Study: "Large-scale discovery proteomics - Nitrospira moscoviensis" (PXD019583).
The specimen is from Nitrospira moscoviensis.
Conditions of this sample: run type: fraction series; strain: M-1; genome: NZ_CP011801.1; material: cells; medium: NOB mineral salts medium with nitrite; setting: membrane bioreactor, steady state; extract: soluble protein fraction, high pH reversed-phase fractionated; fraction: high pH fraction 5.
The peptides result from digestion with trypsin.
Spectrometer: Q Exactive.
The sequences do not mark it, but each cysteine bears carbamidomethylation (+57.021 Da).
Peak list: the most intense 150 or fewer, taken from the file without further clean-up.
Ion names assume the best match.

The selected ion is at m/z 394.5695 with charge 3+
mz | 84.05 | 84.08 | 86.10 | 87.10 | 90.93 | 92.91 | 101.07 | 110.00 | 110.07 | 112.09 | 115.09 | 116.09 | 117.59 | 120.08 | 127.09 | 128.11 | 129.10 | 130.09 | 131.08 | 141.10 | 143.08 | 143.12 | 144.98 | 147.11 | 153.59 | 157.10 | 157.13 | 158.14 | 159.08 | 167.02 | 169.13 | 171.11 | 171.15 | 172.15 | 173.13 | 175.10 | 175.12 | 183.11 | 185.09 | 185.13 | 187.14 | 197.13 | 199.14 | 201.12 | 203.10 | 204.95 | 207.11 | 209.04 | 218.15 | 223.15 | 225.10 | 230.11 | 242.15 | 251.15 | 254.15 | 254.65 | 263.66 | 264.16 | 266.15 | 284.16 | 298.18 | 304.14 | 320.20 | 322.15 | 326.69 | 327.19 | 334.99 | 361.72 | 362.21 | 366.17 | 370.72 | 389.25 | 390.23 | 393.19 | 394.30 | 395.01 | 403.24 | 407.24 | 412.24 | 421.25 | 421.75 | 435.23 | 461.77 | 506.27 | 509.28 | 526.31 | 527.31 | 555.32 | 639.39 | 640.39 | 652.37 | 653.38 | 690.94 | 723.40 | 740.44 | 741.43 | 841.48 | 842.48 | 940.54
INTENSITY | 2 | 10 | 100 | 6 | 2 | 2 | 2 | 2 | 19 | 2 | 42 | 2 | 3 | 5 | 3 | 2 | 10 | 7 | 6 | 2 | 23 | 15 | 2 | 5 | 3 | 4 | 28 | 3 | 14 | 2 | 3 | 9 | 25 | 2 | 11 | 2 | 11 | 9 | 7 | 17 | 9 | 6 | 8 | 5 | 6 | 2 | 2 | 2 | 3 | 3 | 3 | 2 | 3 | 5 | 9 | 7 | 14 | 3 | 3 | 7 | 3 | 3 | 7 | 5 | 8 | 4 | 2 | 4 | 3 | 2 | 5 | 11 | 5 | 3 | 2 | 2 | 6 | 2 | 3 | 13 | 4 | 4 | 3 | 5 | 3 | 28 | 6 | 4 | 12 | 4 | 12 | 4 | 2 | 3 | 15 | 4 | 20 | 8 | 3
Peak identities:
175.12  y1
389.25  y3
526.31  y4
263.66  y4++
639.39  y5
320.20  y5++
740.44  y6
370.72  y6++
841.48  y7
421.25  y7++
143.08  b2
242.15  b3
509.28  y4-NH3
361.72  y6-H2O++
362.21  y6-NH3++
412.24  y7-H2O++
461.77  y8-H2O++
115.09  a2
143.12  int. AV-CO
171.11  int. AV
171.15  int. VV-CO
173.13  int. VT-CO
175.10  int. TT-CO
183.11  int. VT-H2O
185.09  int. TT-H2O
199.14  int. VV
201.12  int. VT
203.10  int. TT
223.15  int. IH-CO
251.15  int. IH
86.10  imm(L/I)
110.07  imm(H)
112.09  imm(R-NH3)
87.10  imm(L/I) 13C
116.09  a2 13C
172.15  int. VV-CO 13C
264.16  y4++ 13C
421.75  y7++ 13C
527.31  y4 13C
640.39  y5 13C
842.48  y7 13C
Proposed sequence: AAVVTTIHTLR
Reliability: 99%
PTMs: none
Chemical formula: C52H92N16O15
Calculated mass: 1180.6928 Da
Error: -5.2 ppm
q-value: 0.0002
Protein match: Methionine synthase (metH, A0A0K2GCU2)
Organism: Nitrospira moscoviensis
Neutral mass: 1180.687 Da
Order not fixed by the main ion series: T9-L10